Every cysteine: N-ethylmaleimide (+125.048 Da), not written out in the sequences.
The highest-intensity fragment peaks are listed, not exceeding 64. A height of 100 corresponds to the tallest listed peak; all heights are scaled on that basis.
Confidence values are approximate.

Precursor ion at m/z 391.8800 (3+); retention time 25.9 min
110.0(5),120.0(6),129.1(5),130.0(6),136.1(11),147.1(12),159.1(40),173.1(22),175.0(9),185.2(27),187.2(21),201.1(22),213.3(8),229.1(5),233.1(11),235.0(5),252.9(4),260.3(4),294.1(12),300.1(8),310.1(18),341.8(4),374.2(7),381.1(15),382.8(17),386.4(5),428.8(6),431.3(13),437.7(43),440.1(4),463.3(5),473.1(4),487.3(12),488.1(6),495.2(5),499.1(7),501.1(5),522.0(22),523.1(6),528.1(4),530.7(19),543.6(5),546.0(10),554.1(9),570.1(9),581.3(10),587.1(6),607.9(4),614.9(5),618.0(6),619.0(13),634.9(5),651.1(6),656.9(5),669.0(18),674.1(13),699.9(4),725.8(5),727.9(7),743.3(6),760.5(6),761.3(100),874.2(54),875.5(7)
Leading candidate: LSVLSQDHFK (confidence 0.99)
PTMs: none; Calculated mass: 1172.6190 Da; Precursor mass error: -0.7 ppm; Share of listed intensity explained: 48%; Bond coverage: 9 of 9; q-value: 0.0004
Ion assignments: 110.0 -> imm(H); 120.0 -> imm(F); 129.1 -> y1-18; 130.0 -> y1-17; 147.1 -> y1; 173.1 -> a2; 201.1 -> b2; 294.1 -> y2; 300.1 -> b3; 381.1 -> y6(2+); 431.3 -> y3; 437.7 -> y7(2+); 487.3 -> y8(2+); 530.7 -> y9(2+); 546.0 -> y4; 674.1 -> y5; 761.3 -> y6; 874.2 -> y7

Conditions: The digestion used trypsin. The instrument in this experiment was Orbitrap Fusion Lumos; ions were fragmented by HCD. Expect fragment mass errors of up to 0.5 m/z.